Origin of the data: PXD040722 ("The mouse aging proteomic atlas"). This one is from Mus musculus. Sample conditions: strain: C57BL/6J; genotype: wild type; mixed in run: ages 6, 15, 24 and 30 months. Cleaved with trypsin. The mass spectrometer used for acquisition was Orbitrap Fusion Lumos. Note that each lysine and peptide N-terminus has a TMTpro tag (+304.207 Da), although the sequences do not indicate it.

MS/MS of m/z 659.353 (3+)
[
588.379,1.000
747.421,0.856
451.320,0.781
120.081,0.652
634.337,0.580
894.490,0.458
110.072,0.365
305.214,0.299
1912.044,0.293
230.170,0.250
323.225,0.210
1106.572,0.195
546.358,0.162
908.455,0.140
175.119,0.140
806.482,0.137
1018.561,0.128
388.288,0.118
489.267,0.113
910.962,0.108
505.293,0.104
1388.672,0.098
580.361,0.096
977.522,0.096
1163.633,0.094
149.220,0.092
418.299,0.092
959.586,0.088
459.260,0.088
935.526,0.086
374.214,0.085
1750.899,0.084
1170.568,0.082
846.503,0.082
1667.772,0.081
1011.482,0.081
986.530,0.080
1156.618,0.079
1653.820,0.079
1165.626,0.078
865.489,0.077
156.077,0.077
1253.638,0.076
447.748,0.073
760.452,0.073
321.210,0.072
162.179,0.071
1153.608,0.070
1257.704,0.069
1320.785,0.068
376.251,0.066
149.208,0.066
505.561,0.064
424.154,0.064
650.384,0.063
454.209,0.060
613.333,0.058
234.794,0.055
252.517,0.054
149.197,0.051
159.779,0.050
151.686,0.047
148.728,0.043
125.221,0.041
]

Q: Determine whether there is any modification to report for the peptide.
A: Yes; oxidation on M6.

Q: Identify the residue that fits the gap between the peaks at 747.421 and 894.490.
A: The difference is 147.069, which corresponds to phenylalanine (F), residue mass 147.068.

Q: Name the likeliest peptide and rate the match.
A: AEELFM(ox)EFAHK, very high

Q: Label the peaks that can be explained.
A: 110.07: imm(H), 120.08: imm(F), 305.21: whole tag, 376.25: b1, 424.15: int FM(ox)E, 451.32: y1, 459.26: y5-H2O++, 505.29: b2, 588.38: y2, 634.34: b3, 747.42: b4, 806.48: y4, 894.49: b5, 935.53: y5, 977.52: b6-CH4SO, 1018.56: y6-CH4SO, 1106.57: b7-CH4SO, 1165.63: y7-CH4SO, 1170.57: b7, 1253.64: b8-CH4SO, 1388.67: b9

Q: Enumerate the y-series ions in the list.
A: y1, y2, y4 and y5.

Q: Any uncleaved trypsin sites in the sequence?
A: Missed cleavages: none.

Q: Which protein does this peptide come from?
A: Spectrin alpha chain, erythrocytic 1 (Spta1, P08032), residues 2037 to 2047.